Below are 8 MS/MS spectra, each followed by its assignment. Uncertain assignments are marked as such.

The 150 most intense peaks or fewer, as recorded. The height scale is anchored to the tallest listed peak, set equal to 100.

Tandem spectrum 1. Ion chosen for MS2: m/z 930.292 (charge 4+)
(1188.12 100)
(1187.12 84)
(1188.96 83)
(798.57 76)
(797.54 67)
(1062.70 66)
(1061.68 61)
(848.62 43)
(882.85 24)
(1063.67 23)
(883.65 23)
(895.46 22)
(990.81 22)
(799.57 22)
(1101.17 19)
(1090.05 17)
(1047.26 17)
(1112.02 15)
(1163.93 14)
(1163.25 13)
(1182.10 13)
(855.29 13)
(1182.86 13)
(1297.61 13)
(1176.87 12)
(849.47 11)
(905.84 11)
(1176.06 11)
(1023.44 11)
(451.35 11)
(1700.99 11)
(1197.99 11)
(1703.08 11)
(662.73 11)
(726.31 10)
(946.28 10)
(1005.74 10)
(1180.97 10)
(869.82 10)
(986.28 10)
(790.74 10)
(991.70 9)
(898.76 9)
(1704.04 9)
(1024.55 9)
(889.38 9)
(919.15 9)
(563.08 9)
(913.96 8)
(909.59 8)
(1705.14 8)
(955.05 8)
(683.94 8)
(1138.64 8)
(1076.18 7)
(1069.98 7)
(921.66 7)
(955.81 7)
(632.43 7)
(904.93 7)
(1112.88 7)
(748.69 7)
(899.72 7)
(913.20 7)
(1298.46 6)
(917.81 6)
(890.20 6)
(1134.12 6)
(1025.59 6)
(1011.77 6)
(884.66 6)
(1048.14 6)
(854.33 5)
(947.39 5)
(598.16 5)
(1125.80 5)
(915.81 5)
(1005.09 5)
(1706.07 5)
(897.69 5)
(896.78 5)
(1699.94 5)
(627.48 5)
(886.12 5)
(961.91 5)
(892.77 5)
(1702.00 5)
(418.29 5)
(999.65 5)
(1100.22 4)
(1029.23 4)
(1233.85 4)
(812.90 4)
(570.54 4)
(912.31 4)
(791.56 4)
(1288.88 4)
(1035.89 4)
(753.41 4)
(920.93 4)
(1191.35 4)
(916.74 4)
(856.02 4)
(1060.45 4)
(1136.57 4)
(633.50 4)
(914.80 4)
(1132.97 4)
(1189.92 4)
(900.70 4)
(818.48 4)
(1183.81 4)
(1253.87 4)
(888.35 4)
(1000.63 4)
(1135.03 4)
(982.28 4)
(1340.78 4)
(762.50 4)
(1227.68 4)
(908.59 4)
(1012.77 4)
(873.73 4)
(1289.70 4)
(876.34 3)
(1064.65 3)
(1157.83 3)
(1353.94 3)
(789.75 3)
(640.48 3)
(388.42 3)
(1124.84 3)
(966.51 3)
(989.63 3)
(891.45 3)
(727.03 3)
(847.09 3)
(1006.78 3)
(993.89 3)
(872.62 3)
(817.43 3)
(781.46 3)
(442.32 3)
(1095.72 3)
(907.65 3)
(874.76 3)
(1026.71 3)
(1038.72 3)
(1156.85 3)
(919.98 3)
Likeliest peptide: [TMTpro]-ISQEK[TMTpro]EQQ[Deamidated]ESLALEELELQK[TMTpro]K[TMTpro] - possible, 40%; or [TMTpro]-ISQEK[TMTpro]EQQESLALEELELQK[TMTpro]K[TMTpro] selected as M+1 - unlikely, 35%; or [TMTpro]-ISQ[Deamidated]EK[TMTpro]EQQESLALEELELQK[TMTpro]K[TMTpro] - unlikely, 10%
The extra dalton could be deamidation or an isotope peak.
Explained peaks (best match): 418.29 is b(1), 451.35 is y(1), 563.08 is y(4) 2+, 662.73 is b(6) 2+, 726.31 is b(7) 2+, 762.50 is b(4), 869.82 is y(9) 2+, 986.28 is y(17) 3+, 1011.77 is y(3), 1012.77 is y(3) isotope, 1090.05 is b(20) 3+, 1101.17 is y(20) 3+, 1112.02 is b(14) 2+, 1124.84 is y(4), 1176.87 is b(15) 2+ or b(5)-H2O, 1197.99 is y(15) 2+, 1297.61 is b(17) 2+

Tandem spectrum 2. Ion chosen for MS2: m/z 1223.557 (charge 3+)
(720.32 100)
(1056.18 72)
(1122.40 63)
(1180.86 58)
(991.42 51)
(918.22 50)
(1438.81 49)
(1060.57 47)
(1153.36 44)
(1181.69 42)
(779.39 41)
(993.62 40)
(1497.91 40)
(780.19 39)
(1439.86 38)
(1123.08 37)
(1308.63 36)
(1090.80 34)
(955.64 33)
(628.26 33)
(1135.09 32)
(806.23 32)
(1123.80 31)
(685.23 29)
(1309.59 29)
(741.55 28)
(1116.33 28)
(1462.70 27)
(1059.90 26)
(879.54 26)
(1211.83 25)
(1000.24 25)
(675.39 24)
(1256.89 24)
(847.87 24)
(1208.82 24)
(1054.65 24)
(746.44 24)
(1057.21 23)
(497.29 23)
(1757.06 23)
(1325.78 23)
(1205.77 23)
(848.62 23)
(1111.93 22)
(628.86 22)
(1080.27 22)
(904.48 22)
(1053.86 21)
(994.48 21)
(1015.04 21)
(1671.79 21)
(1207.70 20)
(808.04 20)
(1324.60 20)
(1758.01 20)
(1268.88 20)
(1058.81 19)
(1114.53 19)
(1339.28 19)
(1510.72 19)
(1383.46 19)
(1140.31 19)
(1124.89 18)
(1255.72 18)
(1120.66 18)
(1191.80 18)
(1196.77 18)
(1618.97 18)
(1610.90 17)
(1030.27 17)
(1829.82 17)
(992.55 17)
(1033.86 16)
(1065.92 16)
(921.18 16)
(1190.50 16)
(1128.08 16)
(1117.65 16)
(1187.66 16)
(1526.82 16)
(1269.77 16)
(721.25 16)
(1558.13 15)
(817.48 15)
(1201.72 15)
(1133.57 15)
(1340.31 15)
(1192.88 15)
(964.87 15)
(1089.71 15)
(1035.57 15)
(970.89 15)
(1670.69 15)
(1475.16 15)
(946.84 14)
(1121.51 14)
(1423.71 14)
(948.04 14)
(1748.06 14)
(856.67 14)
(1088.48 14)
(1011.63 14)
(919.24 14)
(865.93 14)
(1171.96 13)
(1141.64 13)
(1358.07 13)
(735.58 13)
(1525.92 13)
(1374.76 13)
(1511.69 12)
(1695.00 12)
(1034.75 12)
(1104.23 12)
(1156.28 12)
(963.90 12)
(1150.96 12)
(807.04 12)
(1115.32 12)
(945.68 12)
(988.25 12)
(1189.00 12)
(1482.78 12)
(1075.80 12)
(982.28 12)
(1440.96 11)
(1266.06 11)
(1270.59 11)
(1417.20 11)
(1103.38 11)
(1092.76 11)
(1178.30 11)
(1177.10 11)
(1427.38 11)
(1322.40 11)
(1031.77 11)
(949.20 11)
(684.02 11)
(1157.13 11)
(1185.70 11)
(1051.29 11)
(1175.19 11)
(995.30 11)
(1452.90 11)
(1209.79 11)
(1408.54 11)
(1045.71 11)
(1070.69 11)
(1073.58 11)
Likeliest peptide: [TMTpro]-RGSDASDFDLLETQ[Deamidated]SAC[Carbamidomethyl]SDTSESSAAGGQGNSR - possible, 55%; or [TMTpro]-RGSDASDFDLLETQSAC[Carbamidomethyl]SDTSESSAAGGQGNSR selected as M+1 - unlikely, 30%
The extra dalton could be deamidation or an isotope peak.
Explained peaks (best match): 628.26 is b(9) 2+, 675.39 is y(7), 720.32 is b(4), 721.25 is b(4) isotope, 741.55 is b(11) 2+, 746.44 is y(8), 806.23 is b(12) 2+, 817.48 is y(9), 856.67 is b(13) 2+, 904.48 is y(10), 921.18 is b(14) 2+, 991.42 is y(11), 992.55 is y(11) isotope, 993.62 is b(7), 994.48 is b(7) isotope, 1000.24 is b(16) 2+, 1080.27 is b(17) 2+, 1120.66 is y(12), 1121.51 is y(12) isotope, 1123.80 is b(18) 2+, 1150.96 is y(23) 2+, 1180.86 is b(19) 2+, 1207.70 is y(24) 2+ or y(13), 1255.72 is b(9), 1308.63 is y(14), 1309.59 is y(14) isotope, 1383.46 is b(23) 2+, 1423.71 is y(15), 1475.16 is y(29) 2+, 1497.91 is b(26) 2+, 1510.72 is y(16), 1511.69 is y(16) isotope, 1610.90 is b(12), 1618.97 is b(29) 2+, 1670.69 is y(17), 1748.06 is b(32) 2+

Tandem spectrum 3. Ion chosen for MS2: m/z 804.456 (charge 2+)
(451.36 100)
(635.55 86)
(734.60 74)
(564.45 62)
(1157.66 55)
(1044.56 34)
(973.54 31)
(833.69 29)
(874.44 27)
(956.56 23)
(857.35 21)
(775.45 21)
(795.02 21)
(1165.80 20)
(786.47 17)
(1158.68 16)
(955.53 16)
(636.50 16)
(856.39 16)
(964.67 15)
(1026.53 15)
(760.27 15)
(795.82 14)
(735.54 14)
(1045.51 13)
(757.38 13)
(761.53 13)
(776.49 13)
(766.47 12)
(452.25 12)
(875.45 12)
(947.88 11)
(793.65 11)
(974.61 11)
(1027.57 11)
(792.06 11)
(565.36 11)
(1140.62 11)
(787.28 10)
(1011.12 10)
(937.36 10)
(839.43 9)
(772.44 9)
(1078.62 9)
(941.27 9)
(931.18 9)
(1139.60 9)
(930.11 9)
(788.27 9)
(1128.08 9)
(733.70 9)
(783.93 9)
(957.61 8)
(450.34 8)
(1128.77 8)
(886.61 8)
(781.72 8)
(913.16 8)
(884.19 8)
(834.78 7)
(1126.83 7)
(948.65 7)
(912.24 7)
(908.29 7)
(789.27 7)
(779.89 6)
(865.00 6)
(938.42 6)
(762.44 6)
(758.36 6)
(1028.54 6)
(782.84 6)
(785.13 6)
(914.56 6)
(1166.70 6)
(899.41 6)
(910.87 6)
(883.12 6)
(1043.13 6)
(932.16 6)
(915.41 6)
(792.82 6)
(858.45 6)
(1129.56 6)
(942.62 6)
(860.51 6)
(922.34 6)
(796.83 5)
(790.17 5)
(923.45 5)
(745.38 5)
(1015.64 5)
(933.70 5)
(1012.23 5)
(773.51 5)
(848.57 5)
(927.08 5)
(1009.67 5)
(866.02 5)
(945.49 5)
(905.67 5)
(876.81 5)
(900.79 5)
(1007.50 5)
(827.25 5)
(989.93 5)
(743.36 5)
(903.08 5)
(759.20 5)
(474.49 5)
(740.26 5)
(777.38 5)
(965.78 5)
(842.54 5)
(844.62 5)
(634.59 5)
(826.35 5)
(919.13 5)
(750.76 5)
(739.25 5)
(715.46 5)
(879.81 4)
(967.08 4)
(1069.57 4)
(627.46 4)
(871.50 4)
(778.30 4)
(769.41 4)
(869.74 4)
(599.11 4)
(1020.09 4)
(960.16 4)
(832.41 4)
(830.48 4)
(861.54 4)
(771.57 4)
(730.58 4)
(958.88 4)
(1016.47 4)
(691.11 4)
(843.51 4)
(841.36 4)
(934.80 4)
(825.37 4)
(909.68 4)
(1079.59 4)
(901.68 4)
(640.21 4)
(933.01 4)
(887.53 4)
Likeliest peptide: EEAISNMVVALK[TMTpro] - confident, 99%
Theoretical neutral mass: 1606.8925 Da; Matched intensity: 50%
Explained peaks: 451.36 is y(1), 452.25 is y(1) isotope, 564.45 is y(2), 565.36 is y(2) isotope, 635.55 is y(3), 636.50 is y(3) isotope, 734.60 is y(4), 735.54 is y(4) isotope, 757.38 is b(7)-H2O, 775.45 is b(7), 776.49 is b(7) isotope, 833.69 is y(5), 834.78 is y(5) isotope, 856.39 is b(8)-H2O, 874.44 is b(8), 875.45 is b(8) isotope, 955.53 is b(9)-H2O, 964.67 is y(6), 965.78 is y(6) isotope, 973.54 is b(9), 974.61 is b(9) isotope, 1026.53 is b(10)-H2O, 1044.56 is b(10), 1045.51 is b(10) isotope, 1078.62 is y(7), 1079.59 is y(7) isotope, 1139.60 is b(11)-H2O, 1140.62 is b(11)-NH3, 1157.66 is b(11), 1158.68 is b(11) isotope, 1165.80 is y(8), 1166.70 is y(8) isotope

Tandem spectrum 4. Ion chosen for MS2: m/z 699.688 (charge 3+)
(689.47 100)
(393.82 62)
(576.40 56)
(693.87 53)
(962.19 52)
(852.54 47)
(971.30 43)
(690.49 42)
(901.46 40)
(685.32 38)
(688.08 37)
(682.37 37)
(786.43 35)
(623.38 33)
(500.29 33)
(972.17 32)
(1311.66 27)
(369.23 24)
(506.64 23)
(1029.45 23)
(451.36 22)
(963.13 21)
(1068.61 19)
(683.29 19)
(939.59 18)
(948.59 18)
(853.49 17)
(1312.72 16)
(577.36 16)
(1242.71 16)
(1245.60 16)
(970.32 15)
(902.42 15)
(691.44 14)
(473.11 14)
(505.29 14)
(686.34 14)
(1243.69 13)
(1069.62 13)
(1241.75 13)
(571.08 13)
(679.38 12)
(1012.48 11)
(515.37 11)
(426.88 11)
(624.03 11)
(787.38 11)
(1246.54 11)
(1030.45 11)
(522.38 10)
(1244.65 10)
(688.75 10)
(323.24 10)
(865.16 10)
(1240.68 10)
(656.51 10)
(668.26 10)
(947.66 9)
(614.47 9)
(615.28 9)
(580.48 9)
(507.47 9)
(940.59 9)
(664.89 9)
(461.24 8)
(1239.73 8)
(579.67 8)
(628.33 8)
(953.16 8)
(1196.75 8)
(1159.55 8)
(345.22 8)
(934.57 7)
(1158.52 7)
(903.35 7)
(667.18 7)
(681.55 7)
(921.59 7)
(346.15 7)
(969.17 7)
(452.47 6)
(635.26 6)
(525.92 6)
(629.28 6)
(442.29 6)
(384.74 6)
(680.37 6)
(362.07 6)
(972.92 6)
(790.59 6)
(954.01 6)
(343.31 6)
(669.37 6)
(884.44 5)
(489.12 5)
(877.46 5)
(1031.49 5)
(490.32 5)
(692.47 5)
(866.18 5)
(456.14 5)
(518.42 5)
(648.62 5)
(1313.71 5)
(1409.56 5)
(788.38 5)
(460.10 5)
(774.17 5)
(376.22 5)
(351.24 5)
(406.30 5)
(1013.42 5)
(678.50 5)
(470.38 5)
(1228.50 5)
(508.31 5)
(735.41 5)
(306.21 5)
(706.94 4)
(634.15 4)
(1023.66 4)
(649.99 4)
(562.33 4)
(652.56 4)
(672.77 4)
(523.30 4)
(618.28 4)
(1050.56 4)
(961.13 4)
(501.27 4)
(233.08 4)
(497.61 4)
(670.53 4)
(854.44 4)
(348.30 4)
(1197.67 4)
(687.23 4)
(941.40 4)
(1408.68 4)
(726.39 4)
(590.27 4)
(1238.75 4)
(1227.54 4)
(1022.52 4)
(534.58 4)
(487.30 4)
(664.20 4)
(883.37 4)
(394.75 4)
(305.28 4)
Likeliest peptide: [TMTpro]-TVAIYSEQDTGQMH[Carbamidomethyl]R - probable, 90%
Theoretical neutral mass: 2096.0281 Da; Matched intensity: 55%
Explained peaks: 351.24 is y(2)-H2O, 369.23 is y(2), 393.82 is y(6) 2+, 406.30 is b(1), 451.36 is y(7) 2+, 487.30 is b(2)-H2O, 500.29 is y(3), 501.27 is y(3) isotope, 505.29 is b(2), 515.37 is y(8) 2+, 576.40 is b(3), 577.36 is b(3) isotope, 579.67 is y(9) 2+, 614.47 is y(10)-H2O 2+, 623.38 is y(10) 2+, 628.33 is y(4), 656.51 is b(9) 2+, 685.32 is y(5), 686.34 is y(5) isotope, 689.47 is b(4), 690.49 is b(4) isotope, 693.87 is precursor-H2O 3+, 735.41 is b(11) 2+, 786.43 is y(6), 787.38 is y(6) isotope, 852.54 is b(5), 853.49 is b(5) isotope, 865.16 is b(13) 2+, 901.46 is y(7), 902.42 is y(7) isotope, 921.59 is b(6)-H2O, 939.59 is b(6), 940.59 is b(6) isotope, 953.16 is b(14)-H2O 2+, 962.19 is b(14) 2+, 1012.48 is y(8)-NH3, 1013.42 is y(8)-NH3 isotope, 1029.45 is y(8), 1030.45 is y(8) isotope, 1050.56 is b(7)-H2O, 1068.61 is b(7), 1069.62 is b(7) isotope, 1158.52 is y(9), 1196.75 is b(8), 1197.67 is b(8) isotope, 1245.60 is y(10), 1246.54 is y(10) isotope, 1311.66 is b(9), 1312.72 is b(9) isotope, 1408.68 is y(11)

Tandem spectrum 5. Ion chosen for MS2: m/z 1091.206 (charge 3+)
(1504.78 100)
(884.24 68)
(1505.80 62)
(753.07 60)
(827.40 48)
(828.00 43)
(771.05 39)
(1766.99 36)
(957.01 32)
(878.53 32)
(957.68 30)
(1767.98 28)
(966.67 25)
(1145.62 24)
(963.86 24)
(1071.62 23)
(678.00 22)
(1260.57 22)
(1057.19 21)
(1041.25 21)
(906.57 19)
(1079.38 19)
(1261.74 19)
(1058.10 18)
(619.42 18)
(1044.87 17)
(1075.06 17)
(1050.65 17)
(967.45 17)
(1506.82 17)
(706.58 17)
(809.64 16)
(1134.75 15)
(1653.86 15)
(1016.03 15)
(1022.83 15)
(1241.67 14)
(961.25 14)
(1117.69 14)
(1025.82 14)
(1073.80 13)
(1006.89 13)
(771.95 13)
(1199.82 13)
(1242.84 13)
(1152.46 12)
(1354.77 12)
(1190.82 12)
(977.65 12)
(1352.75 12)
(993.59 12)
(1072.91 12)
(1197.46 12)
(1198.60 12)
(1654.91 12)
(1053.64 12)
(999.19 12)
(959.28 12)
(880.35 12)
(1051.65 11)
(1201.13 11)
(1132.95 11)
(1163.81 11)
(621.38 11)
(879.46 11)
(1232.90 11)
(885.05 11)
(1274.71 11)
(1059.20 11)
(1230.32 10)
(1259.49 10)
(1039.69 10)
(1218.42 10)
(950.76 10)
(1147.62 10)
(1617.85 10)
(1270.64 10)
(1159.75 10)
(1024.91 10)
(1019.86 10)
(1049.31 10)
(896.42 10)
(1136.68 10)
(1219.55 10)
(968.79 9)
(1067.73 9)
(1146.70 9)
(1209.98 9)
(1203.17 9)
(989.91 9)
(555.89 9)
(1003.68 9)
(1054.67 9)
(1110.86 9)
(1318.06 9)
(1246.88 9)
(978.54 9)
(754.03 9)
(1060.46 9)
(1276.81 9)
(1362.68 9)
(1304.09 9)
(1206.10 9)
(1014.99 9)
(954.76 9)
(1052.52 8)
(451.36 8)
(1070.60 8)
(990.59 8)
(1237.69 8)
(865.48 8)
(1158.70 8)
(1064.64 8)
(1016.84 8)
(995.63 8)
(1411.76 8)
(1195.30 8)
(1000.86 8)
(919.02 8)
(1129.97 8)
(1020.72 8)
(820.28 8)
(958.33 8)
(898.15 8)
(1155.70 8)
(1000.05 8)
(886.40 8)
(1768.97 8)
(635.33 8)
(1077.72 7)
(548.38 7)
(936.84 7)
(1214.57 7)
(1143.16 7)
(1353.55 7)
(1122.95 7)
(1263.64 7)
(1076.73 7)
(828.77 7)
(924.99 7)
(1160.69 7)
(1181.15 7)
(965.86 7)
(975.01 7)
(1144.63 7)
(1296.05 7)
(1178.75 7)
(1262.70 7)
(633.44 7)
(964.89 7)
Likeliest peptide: [TMTpro]-DQSDGVFGMLGEILPFDPAVGSDPEFAR selected as M+1 - probable, 90%
Theoretical neutral mass: 3269.5875 Da; Matched intensity: 36%
Explained peaks: 548.38 is b(2), 619.42 is y(5), 635.33 is b(3), 753.07 is y(14) 2+, 771.05 is b(12) 2+, 809.64 is y(15) 2+, 827.40 is b(13) 2+, 878.53 is y(8), 879.46 is y(8) isotope, 884.24 is b(14) 2+, 906.57 is b(6), 959.28 is y(18) 2+, 977.65 is y(9), 978.54 is y(9) isotope, 1053.64 is b(7), 1054.67 is b(7) isotope, 1145.62 is y(11), 1146.70 is y(11) isotope, 1147.62 is b(19) 2+, 1197.46 is b(20) 2+, 1232.90 is y(23) 2+, 1241.67 is b(9), 1242.84 is b(9) isotope, 1354.77 is b(10), 1411.76 is b(11), 1504.78 is y(14), 1505.80 is y(14) isotope, 1617.85 is y(15), 1653.86 is b(13), 1654.91 is b(13) isotope, 1766.99 is b(14), 1767.98 is b(14) isotope

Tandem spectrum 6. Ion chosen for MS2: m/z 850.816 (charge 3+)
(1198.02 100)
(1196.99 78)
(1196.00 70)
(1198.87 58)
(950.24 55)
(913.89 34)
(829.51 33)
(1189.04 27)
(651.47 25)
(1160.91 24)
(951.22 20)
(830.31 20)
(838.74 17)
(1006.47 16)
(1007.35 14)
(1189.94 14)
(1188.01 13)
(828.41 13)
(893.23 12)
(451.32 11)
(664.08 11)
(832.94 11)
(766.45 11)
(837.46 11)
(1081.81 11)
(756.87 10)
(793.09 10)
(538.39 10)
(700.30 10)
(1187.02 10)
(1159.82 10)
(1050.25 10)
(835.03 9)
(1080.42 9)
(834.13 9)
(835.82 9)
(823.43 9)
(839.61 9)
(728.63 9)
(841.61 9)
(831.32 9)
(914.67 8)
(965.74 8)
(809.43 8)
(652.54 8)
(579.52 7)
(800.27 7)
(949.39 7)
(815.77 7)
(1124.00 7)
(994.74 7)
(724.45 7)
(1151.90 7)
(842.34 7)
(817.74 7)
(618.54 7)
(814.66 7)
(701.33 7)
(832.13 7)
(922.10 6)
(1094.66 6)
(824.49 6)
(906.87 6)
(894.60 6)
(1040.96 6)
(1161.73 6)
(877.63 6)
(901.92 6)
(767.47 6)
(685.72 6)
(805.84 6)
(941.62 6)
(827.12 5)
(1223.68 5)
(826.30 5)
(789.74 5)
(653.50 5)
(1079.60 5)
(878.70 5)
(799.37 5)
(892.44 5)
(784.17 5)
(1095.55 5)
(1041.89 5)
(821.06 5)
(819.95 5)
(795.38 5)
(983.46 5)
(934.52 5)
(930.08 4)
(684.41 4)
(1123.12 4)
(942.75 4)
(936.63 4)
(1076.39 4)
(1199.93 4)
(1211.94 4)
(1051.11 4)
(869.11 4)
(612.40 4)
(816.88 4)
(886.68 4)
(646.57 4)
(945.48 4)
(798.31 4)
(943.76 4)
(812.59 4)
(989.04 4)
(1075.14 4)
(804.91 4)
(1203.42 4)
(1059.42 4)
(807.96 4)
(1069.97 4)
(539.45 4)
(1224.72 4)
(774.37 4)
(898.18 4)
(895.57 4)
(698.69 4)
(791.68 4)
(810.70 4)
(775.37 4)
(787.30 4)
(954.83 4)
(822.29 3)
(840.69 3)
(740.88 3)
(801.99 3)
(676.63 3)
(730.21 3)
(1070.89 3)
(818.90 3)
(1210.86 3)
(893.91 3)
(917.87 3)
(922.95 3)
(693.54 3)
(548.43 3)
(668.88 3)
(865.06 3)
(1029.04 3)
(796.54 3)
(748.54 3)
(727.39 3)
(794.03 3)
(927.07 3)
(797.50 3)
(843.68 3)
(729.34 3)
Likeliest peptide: [TMTpro]-SFNALQEEK[TMTpro]QDLSK[TMTpro] selected as M+1 - probable, 95%
Theoretical neutral mass: 2548.4319 Da; Matched intensity: 20%
Explained peaks: 451.32 is y(1), 538.39 is y(2), 651.47 is y(3), 652.54 is y(3) isotope, 664.08 is y(6) 2+, 724.45 is b(4), 728.63 is y(7) 2+, 766.45 is y(4), 767.47 is y(4) isotope, 793.09 is y(8) 2+, 828.41 is b(9) 2+, 837.46 is b(5), 894.60 is y(5), 895.57 is y(5) isotope, 913.89 is y(10) 2+, 950.24 is b(11) 2+, 1006.47 is b(12) 2+ or y(12) 2+, 1050.25 is b(13) 2+, 1094.66 is b(7), 1095.55 is b(7) isotope, 1223.68 is b(8), 1224.72 is b(8) isotope

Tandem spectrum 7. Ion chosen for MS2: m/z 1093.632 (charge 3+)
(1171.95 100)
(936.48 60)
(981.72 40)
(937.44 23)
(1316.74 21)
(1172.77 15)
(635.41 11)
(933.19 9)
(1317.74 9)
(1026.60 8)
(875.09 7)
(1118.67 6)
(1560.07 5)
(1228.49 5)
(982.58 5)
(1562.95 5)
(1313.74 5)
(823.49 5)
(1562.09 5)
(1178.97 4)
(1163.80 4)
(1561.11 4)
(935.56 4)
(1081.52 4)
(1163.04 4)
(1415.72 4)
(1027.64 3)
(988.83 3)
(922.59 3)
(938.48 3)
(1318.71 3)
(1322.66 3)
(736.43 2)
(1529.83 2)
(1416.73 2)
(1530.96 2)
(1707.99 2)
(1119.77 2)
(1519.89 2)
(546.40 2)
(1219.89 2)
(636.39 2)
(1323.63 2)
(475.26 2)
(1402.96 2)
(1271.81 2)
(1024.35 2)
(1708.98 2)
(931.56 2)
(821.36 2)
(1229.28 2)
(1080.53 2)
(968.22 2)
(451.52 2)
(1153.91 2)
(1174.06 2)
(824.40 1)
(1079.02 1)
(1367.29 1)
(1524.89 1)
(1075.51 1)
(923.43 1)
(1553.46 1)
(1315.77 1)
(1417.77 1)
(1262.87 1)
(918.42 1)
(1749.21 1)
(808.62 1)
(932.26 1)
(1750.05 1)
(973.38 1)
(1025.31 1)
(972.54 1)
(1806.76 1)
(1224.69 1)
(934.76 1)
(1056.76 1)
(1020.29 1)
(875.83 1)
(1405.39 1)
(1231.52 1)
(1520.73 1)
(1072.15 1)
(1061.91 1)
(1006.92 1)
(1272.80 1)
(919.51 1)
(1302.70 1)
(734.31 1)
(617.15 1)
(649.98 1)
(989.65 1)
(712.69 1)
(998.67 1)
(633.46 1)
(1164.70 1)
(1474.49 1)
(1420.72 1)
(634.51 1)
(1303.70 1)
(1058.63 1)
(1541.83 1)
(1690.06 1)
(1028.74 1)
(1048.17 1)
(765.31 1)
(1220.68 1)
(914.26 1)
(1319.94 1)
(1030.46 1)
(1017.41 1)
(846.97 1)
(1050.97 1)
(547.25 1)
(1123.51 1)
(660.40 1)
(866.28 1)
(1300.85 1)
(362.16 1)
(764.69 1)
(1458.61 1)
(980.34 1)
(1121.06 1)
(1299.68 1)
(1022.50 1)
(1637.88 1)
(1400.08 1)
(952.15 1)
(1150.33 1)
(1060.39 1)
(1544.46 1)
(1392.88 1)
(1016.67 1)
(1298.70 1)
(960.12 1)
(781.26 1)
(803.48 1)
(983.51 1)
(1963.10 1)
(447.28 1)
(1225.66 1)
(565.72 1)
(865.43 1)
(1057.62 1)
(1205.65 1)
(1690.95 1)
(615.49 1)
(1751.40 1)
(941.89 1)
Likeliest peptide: [TMTpro]-GIASTSDPPTANIK[TMTpro]PTPVVSTPSK[TMTpro] selected as M+1 - possible, 60%; or [TMTpro]-GIASTSDPPTAN[Deamidated]IK[TMTpro]PTPVVSTPSK[TMTpro] - unlikely, 25%
The extra dalton could be deamidation or an isotope peak.
Explained peaks (best match): 635.41 is y(3), 636.39 is y(3) isotope, 736.43 is y(4), 823.49 is y(5), 824.40 is y(5) isotope, 875.09 is y(11) 2+, 922.59 is y(6), 923.43 is y(6) isotope, 936.48 is b(7), 937.44 is b(7) isotope, 981.72 is b(14) 2+, 988.83 is y(13) 2+, 1118.67 is y(8), 1119.77 is y(8) isotope, 1171.95 is y(17) 2+, 1178.97 is b(18) 2+, 1228.49 is b(19) 2+, 1316.74 is y(10), 1317.74 is y(10) isotope, 1416.73 is b(12), 1417.77 is b(12) isotope, 1529.83 is b(13), 1530.96 is b(13) isotope

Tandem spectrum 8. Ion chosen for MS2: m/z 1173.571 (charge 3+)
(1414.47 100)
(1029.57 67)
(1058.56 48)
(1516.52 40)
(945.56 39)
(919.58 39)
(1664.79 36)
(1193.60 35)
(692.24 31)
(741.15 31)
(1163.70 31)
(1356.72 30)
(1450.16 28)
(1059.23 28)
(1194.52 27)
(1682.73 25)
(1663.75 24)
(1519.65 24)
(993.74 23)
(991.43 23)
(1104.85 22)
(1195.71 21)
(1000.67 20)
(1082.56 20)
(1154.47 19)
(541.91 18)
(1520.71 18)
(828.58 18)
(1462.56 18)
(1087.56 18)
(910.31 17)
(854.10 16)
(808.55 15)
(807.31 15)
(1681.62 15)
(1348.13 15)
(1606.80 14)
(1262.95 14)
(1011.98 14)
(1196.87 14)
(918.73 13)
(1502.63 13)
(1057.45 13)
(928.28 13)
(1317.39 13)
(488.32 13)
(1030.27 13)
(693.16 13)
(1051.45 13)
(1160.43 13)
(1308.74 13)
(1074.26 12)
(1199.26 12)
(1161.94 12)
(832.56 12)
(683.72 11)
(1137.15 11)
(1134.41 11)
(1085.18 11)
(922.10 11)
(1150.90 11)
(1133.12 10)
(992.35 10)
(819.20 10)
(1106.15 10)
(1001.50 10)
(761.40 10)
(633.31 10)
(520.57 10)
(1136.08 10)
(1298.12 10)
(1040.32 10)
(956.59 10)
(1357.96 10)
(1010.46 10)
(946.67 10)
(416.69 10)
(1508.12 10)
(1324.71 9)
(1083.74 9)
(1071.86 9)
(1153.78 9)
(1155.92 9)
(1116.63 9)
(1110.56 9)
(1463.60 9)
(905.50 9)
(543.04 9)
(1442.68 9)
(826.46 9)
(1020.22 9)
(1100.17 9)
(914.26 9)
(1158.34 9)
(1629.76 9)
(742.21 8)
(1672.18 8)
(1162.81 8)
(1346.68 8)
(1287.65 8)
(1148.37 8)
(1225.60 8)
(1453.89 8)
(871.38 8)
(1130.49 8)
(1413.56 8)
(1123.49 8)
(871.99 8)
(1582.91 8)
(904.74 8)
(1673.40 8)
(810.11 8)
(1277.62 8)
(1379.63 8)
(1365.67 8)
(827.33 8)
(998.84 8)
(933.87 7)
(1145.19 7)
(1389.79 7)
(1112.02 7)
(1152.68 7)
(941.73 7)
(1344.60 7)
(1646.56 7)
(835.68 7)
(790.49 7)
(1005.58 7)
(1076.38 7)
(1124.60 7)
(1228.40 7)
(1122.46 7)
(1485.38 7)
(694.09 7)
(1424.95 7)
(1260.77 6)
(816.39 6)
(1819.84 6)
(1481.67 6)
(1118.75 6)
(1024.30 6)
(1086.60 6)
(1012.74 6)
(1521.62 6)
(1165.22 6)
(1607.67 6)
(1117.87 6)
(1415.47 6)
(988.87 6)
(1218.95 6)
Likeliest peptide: [TMTpro]-SQLQALHIGLDSSSIGSGPGDAEADDGFPESR selected as M+1 - probable, 95%
Theoretical neutral mass: 3516.6929 Da; Matched intensity: 23%
Explained peaks: 488.32 is y(4), 541.91 is b(7) 2+, 633.31 is b(3), 683.72 is b(10) 2+ or y(13) 2+, 692.24 is y(6), 693.16 is y(6) isotope, 741.15 is b(11) 2+, 761.40 is b(4), 807.31 is y(7), 832.56 is b(5) or y(17) 2+, 928.28 is b(15) 2+, 945.56 is b(6), 946.67 is b(6) isotope, 956.59 is b(16) 2+, 1082.56 is b(7), 1083.74 is b(7) isotope, 1122.46 is y(10), 1161.94 is y(24) 2+, 1193.60 is y(11), 1194.52 is y(11) isotope, 1462.56 is y(14), 1463.60 is y(14) isotope, 1502.63 is y(15)-NH3, 1519.65 is y(15), 1520.71 is y(15) isotope, 1606.80 is y(16), 1607.67 is y(16) isotope, 1663.75 is y(17)

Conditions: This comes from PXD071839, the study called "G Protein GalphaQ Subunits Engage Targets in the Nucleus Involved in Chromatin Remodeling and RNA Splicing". The origin of the sample is Homo sapiens. Experimental condition: strain: HEK293A; material: cells; extract: streptavidin pulldown of biotinylated proteins; multiplexed conditions: Galphaq(Q209L)-TurboID, Galphaq(wild type)-TurboID, TurboID-CaaX control. The protease here was trypsin. Instrument: Orbitrap Fusion, CID. Fragment m/z values are accurate only to about 0.5.